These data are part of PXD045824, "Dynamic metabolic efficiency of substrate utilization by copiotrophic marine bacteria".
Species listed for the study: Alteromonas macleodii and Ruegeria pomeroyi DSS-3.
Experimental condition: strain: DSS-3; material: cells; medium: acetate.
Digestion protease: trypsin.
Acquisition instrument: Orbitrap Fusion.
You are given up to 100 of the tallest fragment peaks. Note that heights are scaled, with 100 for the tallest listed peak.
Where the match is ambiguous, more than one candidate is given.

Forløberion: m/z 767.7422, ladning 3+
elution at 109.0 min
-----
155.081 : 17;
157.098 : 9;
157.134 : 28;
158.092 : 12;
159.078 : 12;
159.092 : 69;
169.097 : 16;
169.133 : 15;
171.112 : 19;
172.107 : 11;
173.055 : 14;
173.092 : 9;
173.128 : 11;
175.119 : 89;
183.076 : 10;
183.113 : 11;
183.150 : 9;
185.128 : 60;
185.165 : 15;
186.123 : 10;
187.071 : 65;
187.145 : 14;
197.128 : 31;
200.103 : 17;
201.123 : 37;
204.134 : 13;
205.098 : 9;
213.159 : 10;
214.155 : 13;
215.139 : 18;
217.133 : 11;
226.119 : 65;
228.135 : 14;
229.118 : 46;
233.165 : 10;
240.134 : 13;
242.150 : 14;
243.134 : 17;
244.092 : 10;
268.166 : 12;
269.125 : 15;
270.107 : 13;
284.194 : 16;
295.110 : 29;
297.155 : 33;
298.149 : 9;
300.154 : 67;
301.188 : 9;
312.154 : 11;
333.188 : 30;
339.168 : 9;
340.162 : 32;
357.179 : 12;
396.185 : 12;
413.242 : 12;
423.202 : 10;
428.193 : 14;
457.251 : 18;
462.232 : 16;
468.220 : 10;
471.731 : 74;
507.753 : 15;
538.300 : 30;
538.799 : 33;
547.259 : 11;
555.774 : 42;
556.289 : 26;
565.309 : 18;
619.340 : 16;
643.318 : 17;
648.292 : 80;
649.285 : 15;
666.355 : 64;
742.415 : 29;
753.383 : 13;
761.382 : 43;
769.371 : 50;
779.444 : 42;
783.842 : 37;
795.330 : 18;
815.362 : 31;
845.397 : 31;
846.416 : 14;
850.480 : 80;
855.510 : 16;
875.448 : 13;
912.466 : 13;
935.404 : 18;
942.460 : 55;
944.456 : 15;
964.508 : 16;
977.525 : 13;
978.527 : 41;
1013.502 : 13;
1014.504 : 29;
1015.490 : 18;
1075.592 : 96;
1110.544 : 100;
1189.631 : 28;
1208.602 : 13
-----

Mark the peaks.
y1 175.119
y4 565.309
y5 666.355
y6 779.444
y7 850.480
y8 978.527
y9 1075.592
y9^2 538.300
y10 1189.631
b2 185.128
b3 284.194
b4 413.242
b9 912.466
b10 1013.502
y1-NH3 158.092
b12-H2O 1208.602
a2 157.134
int(PQA) 297.155
int(AVE) 300.154
int(NPQ) 340.162
y9^2 iso1 538.799

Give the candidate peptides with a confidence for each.
1. LAVELAEGETVNPQAITYLNR (99%)

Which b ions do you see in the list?
b2, b3, b4, b9 and b10.